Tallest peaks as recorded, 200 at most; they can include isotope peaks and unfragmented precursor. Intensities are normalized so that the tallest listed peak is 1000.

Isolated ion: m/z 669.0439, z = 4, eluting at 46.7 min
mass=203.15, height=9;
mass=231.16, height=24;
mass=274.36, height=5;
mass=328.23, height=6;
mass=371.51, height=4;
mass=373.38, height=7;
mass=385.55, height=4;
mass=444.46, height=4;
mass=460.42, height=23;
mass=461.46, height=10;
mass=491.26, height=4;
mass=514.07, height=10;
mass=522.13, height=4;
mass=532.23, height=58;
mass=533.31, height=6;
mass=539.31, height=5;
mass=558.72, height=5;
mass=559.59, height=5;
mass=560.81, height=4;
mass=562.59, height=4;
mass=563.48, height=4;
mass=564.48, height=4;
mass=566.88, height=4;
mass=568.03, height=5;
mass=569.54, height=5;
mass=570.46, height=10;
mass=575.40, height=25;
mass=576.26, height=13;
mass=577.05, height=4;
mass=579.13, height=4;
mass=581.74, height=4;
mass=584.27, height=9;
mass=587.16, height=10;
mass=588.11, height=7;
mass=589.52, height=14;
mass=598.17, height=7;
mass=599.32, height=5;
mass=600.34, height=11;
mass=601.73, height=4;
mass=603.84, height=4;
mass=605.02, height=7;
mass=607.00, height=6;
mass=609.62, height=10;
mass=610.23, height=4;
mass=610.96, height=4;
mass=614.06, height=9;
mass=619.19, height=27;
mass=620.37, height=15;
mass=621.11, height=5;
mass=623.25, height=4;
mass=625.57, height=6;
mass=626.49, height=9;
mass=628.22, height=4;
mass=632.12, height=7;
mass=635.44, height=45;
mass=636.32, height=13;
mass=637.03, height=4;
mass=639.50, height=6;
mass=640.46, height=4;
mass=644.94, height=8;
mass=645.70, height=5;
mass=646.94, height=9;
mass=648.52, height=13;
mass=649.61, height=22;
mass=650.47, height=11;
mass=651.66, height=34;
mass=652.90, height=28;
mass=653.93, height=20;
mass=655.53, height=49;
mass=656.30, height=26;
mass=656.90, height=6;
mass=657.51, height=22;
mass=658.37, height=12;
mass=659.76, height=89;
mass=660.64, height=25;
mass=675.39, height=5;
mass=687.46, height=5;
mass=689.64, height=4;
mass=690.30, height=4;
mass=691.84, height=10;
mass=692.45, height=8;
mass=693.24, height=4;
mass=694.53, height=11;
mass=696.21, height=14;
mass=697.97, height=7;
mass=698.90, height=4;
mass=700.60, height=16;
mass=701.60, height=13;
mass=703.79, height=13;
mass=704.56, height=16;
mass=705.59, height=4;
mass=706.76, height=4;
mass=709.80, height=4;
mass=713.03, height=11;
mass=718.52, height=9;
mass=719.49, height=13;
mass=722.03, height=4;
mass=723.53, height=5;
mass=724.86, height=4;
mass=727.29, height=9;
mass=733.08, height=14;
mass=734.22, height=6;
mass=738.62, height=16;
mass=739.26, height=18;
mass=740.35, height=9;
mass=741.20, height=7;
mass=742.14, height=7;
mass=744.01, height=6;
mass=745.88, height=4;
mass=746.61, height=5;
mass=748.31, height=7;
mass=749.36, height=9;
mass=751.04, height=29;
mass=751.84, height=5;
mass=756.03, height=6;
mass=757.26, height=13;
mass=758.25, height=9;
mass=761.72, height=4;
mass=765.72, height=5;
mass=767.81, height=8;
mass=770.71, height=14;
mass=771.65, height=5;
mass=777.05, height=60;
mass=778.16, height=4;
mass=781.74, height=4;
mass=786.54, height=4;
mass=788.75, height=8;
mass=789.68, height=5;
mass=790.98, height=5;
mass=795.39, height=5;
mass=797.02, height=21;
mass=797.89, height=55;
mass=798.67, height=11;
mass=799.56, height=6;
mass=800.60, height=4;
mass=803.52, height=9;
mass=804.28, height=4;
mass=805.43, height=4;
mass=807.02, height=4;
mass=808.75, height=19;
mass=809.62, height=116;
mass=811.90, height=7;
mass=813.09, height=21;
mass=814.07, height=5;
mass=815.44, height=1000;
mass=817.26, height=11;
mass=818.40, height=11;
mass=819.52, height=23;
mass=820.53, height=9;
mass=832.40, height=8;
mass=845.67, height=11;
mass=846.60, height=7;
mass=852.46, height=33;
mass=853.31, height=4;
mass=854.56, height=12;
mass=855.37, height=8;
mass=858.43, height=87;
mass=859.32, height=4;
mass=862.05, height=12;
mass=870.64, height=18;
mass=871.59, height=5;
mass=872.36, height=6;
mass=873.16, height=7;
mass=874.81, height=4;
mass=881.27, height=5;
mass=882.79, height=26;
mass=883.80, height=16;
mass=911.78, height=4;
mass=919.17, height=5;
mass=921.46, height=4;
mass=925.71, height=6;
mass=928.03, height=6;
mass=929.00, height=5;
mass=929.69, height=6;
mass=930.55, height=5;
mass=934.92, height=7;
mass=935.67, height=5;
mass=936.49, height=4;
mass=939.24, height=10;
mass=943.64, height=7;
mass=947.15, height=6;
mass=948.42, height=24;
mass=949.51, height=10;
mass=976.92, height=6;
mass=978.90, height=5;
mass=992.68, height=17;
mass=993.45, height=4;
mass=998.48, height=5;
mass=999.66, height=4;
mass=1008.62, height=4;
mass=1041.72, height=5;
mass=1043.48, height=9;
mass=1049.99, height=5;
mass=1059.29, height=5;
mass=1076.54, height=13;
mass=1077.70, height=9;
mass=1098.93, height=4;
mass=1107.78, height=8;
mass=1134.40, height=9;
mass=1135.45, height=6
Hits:
1. TEDNEEVIKDNHDWEDEDSVVR (almost certain, 99%)
Elemental formula: C110H165N31O47
Bonds covered: 7 of 21
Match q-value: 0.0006
Identified fragments: 231.16 b2; 460.42 y4; 575.40 y5; 576.26 y5 isotope; 635.44 b11-H2O^2; 751.04 y12^2; 815.44 y20^3; 819.52 y7; 820.53 y7 isotope; 858.43 y21^3; 948.42 y8; 949.51 y8 isotope

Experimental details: Species of origin: Magallana gigas. Protease used: trypsin. Ion dissociation was performed by CID. Fragments were measured at unit resolution, so match them within 0.5 m/z.